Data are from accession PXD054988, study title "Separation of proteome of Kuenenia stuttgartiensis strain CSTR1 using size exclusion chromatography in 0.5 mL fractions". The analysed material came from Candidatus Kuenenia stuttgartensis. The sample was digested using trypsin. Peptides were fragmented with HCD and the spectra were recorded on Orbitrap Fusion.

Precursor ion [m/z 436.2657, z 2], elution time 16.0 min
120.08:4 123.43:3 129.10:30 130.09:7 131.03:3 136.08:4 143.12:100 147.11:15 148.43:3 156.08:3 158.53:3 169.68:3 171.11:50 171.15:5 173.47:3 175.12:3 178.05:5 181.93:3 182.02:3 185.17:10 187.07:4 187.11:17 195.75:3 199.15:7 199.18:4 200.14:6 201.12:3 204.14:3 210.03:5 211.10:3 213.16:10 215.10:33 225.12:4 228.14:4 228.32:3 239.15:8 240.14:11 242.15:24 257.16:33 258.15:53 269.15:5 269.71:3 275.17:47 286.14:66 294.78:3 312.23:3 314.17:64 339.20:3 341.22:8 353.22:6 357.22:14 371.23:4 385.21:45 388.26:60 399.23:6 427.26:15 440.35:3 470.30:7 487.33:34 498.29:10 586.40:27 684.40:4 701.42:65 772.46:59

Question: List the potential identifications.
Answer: VADVVIQK
Estimated probability: 99%

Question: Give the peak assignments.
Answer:
129.10 → y1-18
130.09 → y1-17
143.12 → a2
147.11 → y1
171.11 → b2
171.15 → int(VV-28)
185.17 → int(VI-28)
187.07 → int(AD)
187.11 → int(DV-28)
199.15 → int(VV)
213.16 → int(VI)
215.10 → int(DV)
242.15 → int(IQ)
257.16 → y2-18
258.15 → a3
275.17 → y2
286.14 → b3
312.23 → int(VVI)
314.17 → int(DVV)
341.22 → int(VIQ)
357.22 → a4
371.23 → y3-17
385.21 → b4
388.26 → y3
427.26 → int(DVVI)
470.30 → y4-17
487.33 → y4
586.40 → y5
684.40 → y6-17
701.42 → y6
772.46 → y7

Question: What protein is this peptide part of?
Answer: Trehalose synthase (treT, A0A6G7GT72, Kuenenia stuttgartiensis), residues 310 to 317.

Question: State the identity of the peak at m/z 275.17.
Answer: The peak at m/z 275.17 is assigned to y2, which represents the last 2 residues (QK), charge 1+.